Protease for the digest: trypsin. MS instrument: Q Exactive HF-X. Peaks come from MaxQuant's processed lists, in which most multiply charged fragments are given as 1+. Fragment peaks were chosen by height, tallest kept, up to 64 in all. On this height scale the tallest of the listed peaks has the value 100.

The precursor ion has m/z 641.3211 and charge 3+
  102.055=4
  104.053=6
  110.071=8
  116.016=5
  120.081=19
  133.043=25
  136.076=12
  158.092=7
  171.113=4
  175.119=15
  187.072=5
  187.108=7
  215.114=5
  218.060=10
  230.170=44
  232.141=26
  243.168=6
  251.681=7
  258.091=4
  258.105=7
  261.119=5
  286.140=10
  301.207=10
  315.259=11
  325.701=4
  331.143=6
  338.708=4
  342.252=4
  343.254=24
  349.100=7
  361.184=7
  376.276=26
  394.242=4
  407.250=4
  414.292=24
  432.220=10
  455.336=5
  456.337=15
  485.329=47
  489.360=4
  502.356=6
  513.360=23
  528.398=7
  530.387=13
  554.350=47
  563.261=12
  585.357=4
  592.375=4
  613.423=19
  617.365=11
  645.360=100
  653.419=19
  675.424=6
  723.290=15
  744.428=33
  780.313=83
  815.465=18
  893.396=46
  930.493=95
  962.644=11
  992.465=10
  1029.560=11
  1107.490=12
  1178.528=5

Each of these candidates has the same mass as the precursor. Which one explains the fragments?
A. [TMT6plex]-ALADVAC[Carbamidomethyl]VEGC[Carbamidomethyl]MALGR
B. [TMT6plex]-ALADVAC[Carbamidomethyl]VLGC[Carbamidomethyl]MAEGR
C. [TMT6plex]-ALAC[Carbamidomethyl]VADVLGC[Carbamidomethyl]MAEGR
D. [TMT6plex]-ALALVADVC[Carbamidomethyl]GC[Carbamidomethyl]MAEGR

Answer C: [TMT6plex]-ALAC[Carbamidomethyl]VADVLGC[Carbamidomethyl]MAEGR. Looking at matched b and y ions, we get 9 for A, 14 for B, 19 for C and 10 for D.

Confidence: 0.99
Assigned peaks:
imm. E: 102.055
imm. M: 104.053
imm. C(cam): 133.043
y1-NH3: 158.092
internal VA: 171.113
y1: 175.119
internal AD: 187.072
y2-NH3: 215.114
internal GC[Carbamidomethyl]: 218.060
cleaved tag: 230.170
y2: 232.141
internal VAD: 286.140
b1: 301.207
internal AC[Carbamidomethyl]V: 331.143
internal GC[Carbamidomethyl]M: 349.100
y3: 361.184
b2: 414.292
y4: 432.220
b3: 485.329
y5: 563.261
a4: 617.365
b4: 645.360
y6: 723.290
b5: 744.428
y7: 780.313
b6: 815.465
y8: 893.396
b7: 930.493
y9: 992.465
b8: 1029.560
y10: 1107.490
y11: 1178.528